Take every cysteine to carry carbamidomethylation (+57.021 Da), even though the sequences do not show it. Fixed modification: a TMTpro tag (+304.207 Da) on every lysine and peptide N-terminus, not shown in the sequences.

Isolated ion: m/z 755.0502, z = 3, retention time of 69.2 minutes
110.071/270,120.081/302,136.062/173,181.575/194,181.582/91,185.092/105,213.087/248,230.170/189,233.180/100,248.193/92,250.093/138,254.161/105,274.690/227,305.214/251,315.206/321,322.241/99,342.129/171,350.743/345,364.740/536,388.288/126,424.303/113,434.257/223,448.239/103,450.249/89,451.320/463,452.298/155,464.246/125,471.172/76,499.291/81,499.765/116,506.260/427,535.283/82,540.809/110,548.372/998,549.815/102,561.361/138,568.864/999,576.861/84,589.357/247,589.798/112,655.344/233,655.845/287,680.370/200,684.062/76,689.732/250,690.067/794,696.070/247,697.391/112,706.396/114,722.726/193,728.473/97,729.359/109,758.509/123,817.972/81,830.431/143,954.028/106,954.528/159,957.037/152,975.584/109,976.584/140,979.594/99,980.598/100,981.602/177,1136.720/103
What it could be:
  EPVANS[Phospho]REAS[Phospho]PLPK (90%)
PTMs: phosphorylation on S6 and phosphorylation on S10
Chemical formula: C80[13C]14H159N21[15N]4O34P2
Calculated mass: 2262.1308 Da
Mass error: -0.9 ppm
Explained intensity: 17%
Bond coverage: 4 of 13
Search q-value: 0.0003
Order taken from the database: P2-S10, P11-L12
Peaks accounted for:
110.071/270 [?],120.081/302 [?],136.062/173 [?],181.575/194 [?],181.582/91 [?],185.092/105 [?],213.087/248 [?],230.170/189 [?],233.180/100 [?],248.193/92 [?],250.093/138 [?],254.161/105 [?],274.690/227 [y_2++],305.214/251 [cleaved tag],315.206/321 [?],322.241/99 [?],342.129/171 [?],350.743/345 [?],364.740/536 [?],388.288/126 [?],424.303/113 [?],434.257/223 [b_1],448.239/103 [?],450.249/89 [?],451.320/463 [y_1],452.298/155 [?],464.246/125 [?],471.172/76 [?],499.291/81 [?],499.765/116 [?],506.260/427 [?],535.283/82 [?],540.809/110 [?],548.372/998 [y_2],549.815/102 [?],561.361/138 [?],568.864/999 [?],576.861/84 [?],589.357/247 [?],589.798/112 [?],655.344/233 [?],655.845/287 [?],680.370/200 [?],684.062/76 [?],689.732/250 [?],690.067/794 [?],696.070/247 [?],697.391/112 [?],706.396/114 [?],722.726/193 [?],728.473/97 [?],729.359/109 [?],758.509/123 [y_4],817.972/81 [?],830.431/143 [?],954.028/106 [?],954.528/159 [?],957.037/152 [?],975.584/109 [?],976.584/140 [?],979.594/99 [?],980.598/100 [?],981.602/177 [?],1136.720/103 [?]

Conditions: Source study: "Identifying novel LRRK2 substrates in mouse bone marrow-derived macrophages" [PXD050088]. The sample was taken from Mus musculus. The sample: material: bone marrow-derived macrophages. Proteins were digested with trypsin. Fragment spectra were generated by HCD and measured on Orbitrap Eclipse.